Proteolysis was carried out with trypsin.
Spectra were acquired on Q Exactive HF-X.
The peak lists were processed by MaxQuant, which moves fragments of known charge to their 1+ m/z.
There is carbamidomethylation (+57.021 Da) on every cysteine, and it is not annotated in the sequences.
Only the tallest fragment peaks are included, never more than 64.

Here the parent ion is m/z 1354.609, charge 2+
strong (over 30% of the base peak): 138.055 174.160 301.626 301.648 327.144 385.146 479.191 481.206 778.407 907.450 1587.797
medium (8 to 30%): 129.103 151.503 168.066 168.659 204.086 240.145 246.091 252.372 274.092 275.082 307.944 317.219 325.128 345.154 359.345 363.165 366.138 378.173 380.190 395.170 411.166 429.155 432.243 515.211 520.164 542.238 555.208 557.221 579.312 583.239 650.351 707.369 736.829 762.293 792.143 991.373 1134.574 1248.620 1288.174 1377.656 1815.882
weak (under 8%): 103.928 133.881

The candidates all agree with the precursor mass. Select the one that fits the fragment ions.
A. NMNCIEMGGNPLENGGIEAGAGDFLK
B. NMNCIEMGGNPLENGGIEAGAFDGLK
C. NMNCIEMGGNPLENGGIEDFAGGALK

B, peptide NMNCIEMGGNPLENGGIEAGAFDGLK. Ion types: b and y; matched: 13 for A, 15 for B and 10 for C.

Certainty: firm
Matched peaks:
129.103,y1-18
246.091,b2
317.219,y3
432.243,y4
520.164,b4
579.312,y5
650.351,y6
707.369,y7
762.293,b6
778.407,y8
907.450,y9
1134.574,y12
1248.620,y13
1377.656,y14
1587.797,y16
1815.882,y19